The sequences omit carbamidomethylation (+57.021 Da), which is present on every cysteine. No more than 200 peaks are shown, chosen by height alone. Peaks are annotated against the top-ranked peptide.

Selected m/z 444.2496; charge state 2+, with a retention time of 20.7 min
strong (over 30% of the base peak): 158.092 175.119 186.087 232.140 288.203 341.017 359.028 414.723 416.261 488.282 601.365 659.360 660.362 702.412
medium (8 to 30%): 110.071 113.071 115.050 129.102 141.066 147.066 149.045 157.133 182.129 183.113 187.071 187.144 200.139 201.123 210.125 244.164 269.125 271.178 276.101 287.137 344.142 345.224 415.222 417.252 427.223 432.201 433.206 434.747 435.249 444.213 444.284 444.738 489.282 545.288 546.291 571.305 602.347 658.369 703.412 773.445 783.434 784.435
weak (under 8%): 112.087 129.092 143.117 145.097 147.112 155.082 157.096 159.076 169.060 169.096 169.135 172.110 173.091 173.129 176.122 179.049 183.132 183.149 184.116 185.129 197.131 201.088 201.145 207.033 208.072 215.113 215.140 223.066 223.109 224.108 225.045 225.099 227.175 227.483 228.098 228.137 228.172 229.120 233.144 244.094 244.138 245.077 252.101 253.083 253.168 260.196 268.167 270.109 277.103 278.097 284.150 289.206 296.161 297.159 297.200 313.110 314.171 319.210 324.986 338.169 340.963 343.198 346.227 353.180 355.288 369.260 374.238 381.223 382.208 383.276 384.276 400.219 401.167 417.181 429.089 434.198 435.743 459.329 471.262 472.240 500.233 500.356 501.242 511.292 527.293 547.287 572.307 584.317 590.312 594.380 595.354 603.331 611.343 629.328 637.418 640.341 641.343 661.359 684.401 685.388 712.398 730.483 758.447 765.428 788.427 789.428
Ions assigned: y1 175.119 | y2 288.203 | y4 488.282 | y5 601.365 | y6 702.412 | y7 773.445 | b2 186.087 | b3 287.137 | b4 400.219 | b5 471.262 | y2-NH3 271.178 | y6-H2O 684.401 | y6-NH3 685.388 | y6-NH3²⁺ 343.198 | b2-NH3 169.060 | b3-H2O 269.125 | b3-NH3 270.109 | b4-H2O 382.208 | a2 158.092 | precursor-NH3²⁺ 435.743 | int IAE-H2O 296.161 | int IAE 314.171 | int TIAE 415.222 | imm R-NH3 112.087 | y1 13C 176.122 | y2 13C 289.206 | y4 13C 489.282 | y6 13C 703.412
Peptide call: NATIAELR (0.99)
Monoisotopic mass: 886.4872 Da; Precursor error: -2.9 ppm; Share of listed intensity explained: 31%; Bonds covered: 7 of 7; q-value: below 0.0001; Source protein: Desmoplakin (DSP, E1BKT9); Precursor neutral mass: 886.485 Da; Residues the ladder does not order: none

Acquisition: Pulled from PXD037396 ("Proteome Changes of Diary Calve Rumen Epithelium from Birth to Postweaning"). Species sampled: Bos taurus. Sample conditions: strain: Holstein; material: rumen epithelium. Proteins were digested with trypsin. Acquisition: HCD on Q Exactive HF.